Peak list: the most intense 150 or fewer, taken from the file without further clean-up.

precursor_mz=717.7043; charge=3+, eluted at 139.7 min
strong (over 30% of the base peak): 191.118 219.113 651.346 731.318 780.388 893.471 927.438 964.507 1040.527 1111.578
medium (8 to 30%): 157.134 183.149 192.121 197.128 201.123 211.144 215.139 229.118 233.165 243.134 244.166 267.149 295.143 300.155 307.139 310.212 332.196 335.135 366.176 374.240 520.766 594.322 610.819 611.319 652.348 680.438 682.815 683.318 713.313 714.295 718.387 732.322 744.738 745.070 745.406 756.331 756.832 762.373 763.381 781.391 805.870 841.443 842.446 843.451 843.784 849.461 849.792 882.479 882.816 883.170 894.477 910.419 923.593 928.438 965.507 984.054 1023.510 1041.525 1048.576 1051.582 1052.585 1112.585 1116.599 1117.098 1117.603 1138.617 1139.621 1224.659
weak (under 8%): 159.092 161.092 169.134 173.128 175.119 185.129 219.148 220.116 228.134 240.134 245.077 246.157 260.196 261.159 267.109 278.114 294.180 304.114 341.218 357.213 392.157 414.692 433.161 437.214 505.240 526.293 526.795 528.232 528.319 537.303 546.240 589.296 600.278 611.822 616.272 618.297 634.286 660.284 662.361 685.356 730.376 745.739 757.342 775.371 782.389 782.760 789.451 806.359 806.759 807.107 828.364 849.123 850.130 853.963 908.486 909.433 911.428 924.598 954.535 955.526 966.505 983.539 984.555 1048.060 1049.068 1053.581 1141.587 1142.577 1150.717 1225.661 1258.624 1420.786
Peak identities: 260.20: y2, 374.24: y3, 537.30: y4, 594.32: y5, 651.35: y6, 780.39: y7, 893.47: y8, 964.51: y9, 1111.58: y10, 1224.66: y11, 662.36: y12²⁺, 1420.79: y13, 304.11: b3, 433.16: b4, 546.24: b5, 660.28: b6, 731.32: b7, 828.36: b8, 927.44: b9, 1040.53: b10, 1258.62: b12, 357.21: y3-NH3, 762.37: y7-H2O, 528.23: b5-H2O, 713.31: b7-H2O, 714.30: b7-NH3, 909.43: b9-H2O, 910.42: b9-NH3, 1023.51: b10-NH3, 161.09: a2, 157.13: internal AL-CO, 169.13: internal PV-CO, 185.13: internal AL, 191.12: internal FA-CO, 197.13: internal PV, 215.14: internal EL-CO, 219.11: internal FA, 228.13: internal LN, 233.17: internal LF-CO, 243.13: internal EL, 245.08: internal DE, 261.16: internal LF, 278.11: internal YN, 300.16: internal LEG, 310.21: internal PVL, 332.20: internal LFA, 335.14: internal GYN, 392.16: internal GGYN, 528.32: internal PVLFA, 192.12: internal FA-CO 13C, 220.12: internal FA 13C, 652.35: y6 13C, 732.32: b7 13C, 763.38: y7-H2O 13C, 781.39: y7 13C, 782.39: y7 13C2, 894.48: y8 13C, 911.43: b9-NH3 13C, 928.44: b9 13C, 965.51: y9 13C, 966.51: y9 13C2, 1041.53: b10 13C, 1112.59: y10 13C, 1225.66: y11 13C
Candidate: TSDELNAPVLFALEGGYNLK
Reliability: 0.99
Competing matches: nothing close
PTMs: none; Chemical formula: C97H151N23O32; Monoisotopic mass: 2150.0895 Da; Precursor error: +0.7 ppm; Cleavages seen: 16 of 19; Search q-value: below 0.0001; Source protein: Acetoin utilization protein (acuC2, O67877); Location: 276-295; Taxon: Aquifex aeolicus; Neutral mass: 2150.091 Da

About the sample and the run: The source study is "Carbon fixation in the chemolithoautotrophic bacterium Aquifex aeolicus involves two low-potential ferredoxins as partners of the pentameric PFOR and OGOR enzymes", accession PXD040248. Species sampled: Aquifex aeolicus. Conditions of this sample: strain: VF5; material: cells; medium: SME mineral medium with H2/CO2 and thiosulfate; time: late exponential phase; extract: soluble fraction. The sample was digested using trypsin. The instrument was Q Exactive, and the fragmentation method was HCD.